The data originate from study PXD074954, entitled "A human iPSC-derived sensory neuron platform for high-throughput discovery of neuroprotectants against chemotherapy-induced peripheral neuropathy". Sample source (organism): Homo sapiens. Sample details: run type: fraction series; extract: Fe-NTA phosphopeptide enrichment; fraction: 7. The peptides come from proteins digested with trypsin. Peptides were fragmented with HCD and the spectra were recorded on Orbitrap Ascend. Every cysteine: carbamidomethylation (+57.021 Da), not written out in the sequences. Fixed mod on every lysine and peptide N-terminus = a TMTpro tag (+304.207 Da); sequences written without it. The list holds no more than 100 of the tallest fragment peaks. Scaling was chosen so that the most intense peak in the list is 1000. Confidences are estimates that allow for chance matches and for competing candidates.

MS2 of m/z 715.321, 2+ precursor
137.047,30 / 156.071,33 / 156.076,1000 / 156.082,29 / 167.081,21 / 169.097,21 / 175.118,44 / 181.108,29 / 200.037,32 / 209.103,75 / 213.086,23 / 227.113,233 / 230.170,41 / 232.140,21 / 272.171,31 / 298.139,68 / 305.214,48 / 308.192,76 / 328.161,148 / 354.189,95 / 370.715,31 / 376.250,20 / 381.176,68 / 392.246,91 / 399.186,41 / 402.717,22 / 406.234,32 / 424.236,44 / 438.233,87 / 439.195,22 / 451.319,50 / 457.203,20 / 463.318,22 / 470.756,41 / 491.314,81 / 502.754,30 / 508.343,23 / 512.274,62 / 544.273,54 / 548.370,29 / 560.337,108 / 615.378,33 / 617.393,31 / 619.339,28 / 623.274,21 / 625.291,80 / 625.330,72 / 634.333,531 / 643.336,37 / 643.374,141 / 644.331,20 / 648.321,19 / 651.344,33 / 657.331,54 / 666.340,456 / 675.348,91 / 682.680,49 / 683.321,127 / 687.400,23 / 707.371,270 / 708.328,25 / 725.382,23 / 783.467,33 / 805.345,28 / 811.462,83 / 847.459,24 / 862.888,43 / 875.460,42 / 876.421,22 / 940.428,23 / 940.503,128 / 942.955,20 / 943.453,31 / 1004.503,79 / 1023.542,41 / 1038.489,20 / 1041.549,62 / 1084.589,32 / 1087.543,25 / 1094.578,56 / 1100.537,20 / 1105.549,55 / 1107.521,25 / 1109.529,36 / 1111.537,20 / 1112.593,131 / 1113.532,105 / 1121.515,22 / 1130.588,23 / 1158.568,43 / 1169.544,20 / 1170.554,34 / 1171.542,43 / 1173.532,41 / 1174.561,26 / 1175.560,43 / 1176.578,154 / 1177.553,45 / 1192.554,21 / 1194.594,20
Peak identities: y1 +H (156.076) | y2 +A (227.113) | y3 +T (328.161) | y4 +E (457.203) | y6 +PA (625.291) | b1 +S (392.246) | b2 +V (491.314) | b4 +S(ph)M(ox) (805.345) | y2-18 (209.103) | y4-18 (439.195) | y7-64 (708.328) | b3-98 (560.337) | b4-98 (707.371) | b6-98 (875.460) | b7-98 (1004.503) | b8-98 (1105.549) | b9-98 (1176.578) | a2 (463.318) | prec-64^2+ (683.321) | internal-PA (169.097) | internal-PAE (298.139) | internal-PAET (399.186) | tag ion (305.214)
What it could be: {"SVS(ph)M(ox)PAETAH": 0.99}
Molecular formula: C50[13C]7H94N13[15N]2O23PS | Backbone bonds with an ion: 7 of 9 | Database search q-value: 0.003 | Source protein: Inactive rhomboid protein 1 (RHBDF1, Q96CC6) | Location: 49-58 | Protein's organism: Homo sapiens | Precursor neutral mass: 1428.627 Da | Specificity: one end was not made by the enzyme